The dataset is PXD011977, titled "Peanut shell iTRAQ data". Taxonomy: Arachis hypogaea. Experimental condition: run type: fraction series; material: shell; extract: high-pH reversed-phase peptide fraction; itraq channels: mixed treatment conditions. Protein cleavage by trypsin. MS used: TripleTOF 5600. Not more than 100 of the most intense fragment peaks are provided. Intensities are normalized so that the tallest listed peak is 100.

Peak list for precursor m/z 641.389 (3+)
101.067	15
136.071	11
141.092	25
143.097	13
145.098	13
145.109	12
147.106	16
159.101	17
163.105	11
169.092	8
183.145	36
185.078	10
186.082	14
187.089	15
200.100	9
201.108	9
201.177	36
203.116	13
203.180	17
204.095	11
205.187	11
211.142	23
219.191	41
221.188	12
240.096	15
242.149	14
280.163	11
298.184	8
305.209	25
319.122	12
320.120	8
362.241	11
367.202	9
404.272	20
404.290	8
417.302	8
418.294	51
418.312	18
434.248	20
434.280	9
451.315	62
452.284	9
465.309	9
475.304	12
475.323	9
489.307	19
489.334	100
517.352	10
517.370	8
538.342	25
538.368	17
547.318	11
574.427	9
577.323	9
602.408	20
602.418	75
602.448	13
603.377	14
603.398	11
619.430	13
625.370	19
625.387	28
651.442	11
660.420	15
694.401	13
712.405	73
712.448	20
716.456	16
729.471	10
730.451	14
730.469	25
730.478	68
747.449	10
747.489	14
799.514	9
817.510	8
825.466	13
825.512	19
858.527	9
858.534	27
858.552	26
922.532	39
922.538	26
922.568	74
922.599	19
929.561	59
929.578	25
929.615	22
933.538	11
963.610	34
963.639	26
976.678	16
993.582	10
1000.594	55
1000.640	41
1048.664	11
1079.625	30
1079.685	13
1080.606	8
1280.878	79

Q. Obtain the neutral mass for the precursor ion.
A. Subtract 1.00728 from the m/z and multiply the result by 3: 1921.145 Da.

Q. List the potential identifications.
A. {"[iTRAQ8plex]-LALQQAAPLSSSK[iTRAQ8plex]": "99%"}

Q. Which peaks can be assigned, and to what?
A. 451.315 is y(1) | 538.342 is y(2) | 625.387 is y(3) | 712.405 is y(4) | 825.512 is y(5) | 922.538 is y(6) | 993.582 is y(7) | 418.294 is b(1) | 489.334 is b(2) | 602.418 is b(3) | 730.478 is b(4) | 858.534 is b(5) | 929.578 is b(6) | 1000.594 is b(7) | 694.401 is y(4)-H2O | 574.427 is a(3) | 305.209 is cleaved tag